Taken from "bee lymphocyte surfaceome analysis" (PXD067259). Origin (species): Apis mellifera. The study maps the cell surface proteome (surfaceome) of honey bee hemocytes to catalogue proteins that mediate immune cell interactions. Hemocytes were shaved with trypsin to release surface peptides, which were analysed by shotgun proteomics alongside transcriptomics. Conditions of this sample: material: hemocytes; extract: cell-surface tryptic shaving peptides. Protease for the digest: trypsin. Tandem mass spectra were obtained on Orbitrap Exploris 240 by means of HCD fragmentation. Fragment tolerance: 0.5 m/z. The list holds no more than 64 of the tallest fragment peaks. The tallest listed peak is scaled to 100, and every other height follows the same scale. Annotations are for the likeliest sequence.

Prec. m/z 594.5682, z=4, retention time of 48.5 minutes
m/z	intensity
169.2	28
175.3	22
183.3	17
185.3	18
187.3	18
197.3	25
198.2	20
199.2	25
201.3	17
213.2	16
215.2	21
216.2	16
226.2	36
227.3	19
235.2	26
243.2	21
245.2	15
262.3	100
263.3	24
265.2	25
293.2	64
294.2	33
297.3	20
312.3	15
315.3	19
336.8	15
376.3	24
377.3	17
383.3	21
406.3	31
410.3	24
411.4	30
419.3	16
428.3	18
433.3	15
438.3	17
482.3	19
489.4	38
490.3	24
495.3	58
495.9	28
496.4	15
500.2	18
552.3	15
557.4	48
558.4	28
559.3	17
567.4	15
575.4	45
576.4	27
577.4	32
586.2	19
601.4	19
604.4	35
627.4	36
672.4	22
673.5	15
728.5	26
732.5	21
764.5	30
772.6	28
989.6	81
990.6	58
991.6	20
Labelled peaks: 175.3 [y1], 262.3 [y2], 377.3 [y3], 490.3 [y4], 627.4 [y5], 764.5 [y6], 989.6 [y8], 495.3 [y8(2+)], 406.3 [y10(3+)], 315.3 [b3], 428.3 [b4], 575.4 [b5], 672.4 [b6], 245.2 [y2-17], 297.3 [b3-18], 410.3 [b4-18], 411.4 [b4-17], 557.4 [b5-18], 990.6 [y8+i]
Rank 1: QSVIFPPVYEILPQHHLDSR
Confidence in the match: 0.99
Other candidates: none
Modified residues: none | Precursor mass error: +0.1 ppm | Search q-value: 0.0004 | From protein: Hexamerin 110 (Hex110, A0A7M6UMR7) | Protein positions: 151-170 | Residues whose order the peaks leave open: Q1-V3, P7-E10, P13-Q14